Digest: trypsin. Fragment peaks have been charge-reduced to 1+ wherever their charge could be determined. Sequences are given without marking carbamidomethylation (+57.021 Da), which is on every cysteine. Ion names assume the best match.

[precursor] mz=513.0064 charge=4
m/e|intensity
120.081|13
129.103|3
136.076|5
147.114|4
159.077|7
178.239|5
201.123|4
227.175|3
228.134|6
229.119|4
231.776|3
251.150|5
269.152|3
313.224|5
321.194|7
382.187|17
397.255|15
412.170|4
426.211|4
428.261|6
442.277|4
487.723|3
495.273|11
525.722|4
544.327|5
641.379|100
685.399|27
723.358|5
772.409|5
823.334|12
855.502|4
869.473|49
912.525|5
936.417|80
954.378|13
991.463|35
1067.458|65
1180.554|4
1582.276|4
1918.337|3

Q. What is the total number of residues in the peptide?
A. It contains 17 residues.

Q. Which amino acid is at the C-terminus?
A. K, lysine.

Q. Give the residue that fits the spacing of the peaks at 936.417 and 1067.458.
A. With a residue mass of 131.040, methionine (M) matches the gap of 131.041.

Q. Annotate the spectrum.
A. 641.38 = y5, 936.42 = b8, 1067.46 = b9, 869.47 = y7, 382.19 = PFH internal, 397.26 = y3, 120.08 = imm. F, 495.27 = PFHI internal, 321.19 = y5^2, 544.33 = y4, 251.15 = HI internal, 772.41 = y6, 229.12 = b2, 525.72 = b9-NH3^2, 201.12 = a2, 147.11 = y1, 1180.55 = b10, 129.10 = y1-H2O

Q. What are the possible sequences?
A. LDQQEHANMLPMPFHIK (99%)

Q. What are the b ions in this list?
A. b2, b8, b9 and b10.

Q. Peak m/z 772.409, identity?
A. m/z 772.409 = y6; the last 6 residues (MPFHIK), charge 1+.

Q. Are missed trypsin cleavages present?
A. No.